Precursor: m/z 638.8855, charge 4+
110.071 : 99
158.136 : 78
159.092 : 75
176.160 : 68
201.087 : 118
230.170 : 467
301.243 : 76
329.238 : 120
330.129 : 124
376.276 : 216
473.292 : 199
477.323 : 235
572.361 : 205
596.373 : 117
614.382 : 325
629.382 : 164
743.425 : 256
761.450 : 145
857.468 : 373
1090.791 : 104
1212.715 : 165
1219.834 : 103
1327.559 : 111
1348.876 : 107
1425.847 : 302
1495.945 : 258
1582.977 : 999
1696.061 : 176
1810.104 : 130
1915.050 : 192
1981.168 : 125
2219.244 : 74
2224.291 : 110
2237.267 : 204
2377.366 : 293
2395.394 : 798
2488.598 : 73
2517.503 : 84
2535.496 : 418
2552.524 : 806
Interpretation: (tmt)-VSGVGNNISFEEK(tmt)K(tmt)K(tmt) (high)
Chemical formula: C103[13C]16H198N24[15N]4O32
Error: -0.6 ppm
Cleavages seen: 12 of 14
Peaks accounted for: 376.28 (y1) | 1090.79 (y3) | 1219.83 (y4) | 1348.88 (y5) | 1495.95 (y6) | 1582.98 (y7) | 1696.06 (y8) | 1810.10 (y9) | 1981.17 (y11) | 2224.29 (y14) | 329.24 (b1) | 473.29 (b3) | 572.36 (b4) | 629.38 (b5) | 743.43 (b6) | 857.47 (b7) | 301.24 (a1) | 2552.52 (precursor) | 230.17 (cleaved tag)

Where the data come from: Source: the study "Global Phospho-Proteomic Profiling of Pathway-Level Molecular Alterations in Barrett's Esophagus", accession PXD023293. The sample analysed here came from Homo sapiens. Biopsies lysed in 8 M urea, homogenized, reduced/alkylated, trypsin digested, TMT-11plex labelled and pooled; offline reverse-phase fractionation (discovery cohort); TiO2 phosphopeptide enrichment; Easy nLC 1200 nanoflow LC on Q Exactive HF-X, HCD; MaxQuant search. Sample details: material: esophageal biopsy; multiplexed: Barrett's esophagus, paired adjacent normal and non-Barrett's control biopsies. Proteins were cut into peptides with trypsin. Instrument used: Q Exactive HF-X. The peak lists were processed by MaxQuant, which moves fragments of known charge to their 1+ m/z.